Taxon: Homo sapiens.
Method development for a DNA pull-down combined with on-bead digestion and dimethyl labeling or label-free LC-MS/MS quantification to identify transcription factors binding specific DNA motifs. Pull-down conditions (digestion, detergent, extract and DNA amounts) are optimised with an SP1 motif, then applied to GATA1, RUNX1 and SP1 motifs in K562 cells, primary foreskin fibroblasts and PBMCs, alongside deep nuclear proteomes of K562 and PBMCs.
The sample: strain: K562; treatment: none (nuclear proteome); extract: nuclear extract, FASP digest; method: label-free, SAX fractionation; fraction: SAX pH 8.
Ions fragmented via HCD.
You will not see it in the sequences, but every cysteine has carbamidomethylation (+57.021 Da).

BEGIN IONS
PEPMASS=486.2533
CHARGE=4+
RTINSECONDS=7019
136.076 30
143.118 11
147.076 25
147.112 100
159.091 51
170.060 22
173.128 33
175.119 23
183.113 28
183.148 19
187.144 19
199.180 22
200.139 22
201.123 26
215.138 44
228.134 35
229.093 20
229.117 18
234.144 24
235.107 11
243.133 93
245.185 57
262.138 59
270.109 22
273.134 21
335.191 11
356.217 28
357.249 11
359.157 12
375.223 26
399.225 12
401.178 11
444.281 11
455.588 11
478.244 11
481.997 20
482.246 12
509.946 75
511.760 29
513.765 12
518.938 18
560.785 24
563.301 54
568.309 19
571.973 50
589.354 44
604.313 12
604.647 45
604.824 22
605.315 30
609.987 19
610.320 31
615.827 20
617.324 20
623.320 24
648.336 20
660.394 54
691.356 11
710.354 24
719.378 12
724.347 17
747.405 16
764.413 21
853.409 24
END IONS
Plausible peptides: {"GGNWYRPLNSHATLLDK": "99%"}
Mods: none
Calculated monoisotopic mass: 1940.9857 Da
Bond coverage: 10 of 16
Assignments: y1 at 147.11, y13^3 at 509.95, y2 at 262.14, y6 at 660.39, imm(W) at 159.09, y14^3 at 571.97, y5 at 589.35, y15^3+i at 610.32, imm(Y) at 136.08, y3 at 375.22, y13^2 at 764.41, b3 at 229.09, precursor-17^4 at 482.00, y15^3 at 609.99, y7^2 at 399.23, precursor-17^4+i at 482.25, b6-17^2 at 359.16, y12^3 at 455.59